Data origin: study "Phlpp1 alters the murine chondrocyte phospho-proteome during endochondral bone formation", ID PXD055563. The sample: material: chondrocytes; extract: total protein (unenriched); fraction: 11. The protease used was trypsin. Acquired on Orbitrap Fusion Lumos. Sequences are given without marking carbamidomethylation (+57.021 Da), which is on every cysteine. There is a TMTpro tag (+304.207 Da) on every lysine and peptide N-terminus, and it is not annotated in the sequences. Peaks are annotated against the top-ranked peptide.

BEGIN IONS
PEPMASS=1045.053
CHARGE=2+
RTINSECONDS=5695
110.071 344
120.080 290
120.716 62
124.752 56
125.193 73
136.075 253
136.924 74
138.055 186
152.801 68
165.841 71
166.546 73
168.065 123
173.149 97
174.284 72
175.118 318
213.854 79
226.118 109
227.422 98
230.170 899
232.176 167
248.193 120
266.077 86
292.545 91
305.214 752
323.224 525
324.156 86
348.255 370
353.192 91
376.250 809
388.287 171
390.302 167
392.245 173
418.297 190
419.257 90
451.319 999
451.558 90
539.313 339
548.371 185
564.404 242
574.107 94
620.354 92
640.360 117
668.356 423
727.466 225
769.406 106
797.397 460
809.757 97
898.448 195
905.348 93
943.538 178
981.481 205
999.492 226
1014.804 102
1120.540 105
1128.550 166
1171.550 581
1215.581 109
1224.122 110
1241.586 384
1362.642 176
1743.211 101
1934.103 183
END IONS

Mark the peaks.
451.32: y1
376.25: b1
305.21: tag ion
797.40: b4
668.36: b3
348.26: a1
539.31: b2
120.08: immonium F
136.08: immonium Y
564.40: y2
999.49: b6
727.47: y3
981.48: b6-H2O
898.45: b5
943.54: y5
1362.64: b9
1128.55: b7-H2O
640.36: a3
1215.58: b8-H2O
769.41: a4

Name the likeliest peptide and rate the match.
AYEETTFSEYLK (confident, 99%)

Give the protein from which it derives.
Rab proteins geranylgeranyltransferase component A 1 (Chm, Q9QXG2), residues 326 to 337.

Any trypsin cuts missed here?
It has none.

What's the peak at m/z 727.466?
m/z 727.466 is identified as y3, representing the last 3 residues (YLK), charge 1+.

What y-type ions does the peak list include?
y1, y2, y3 and y5.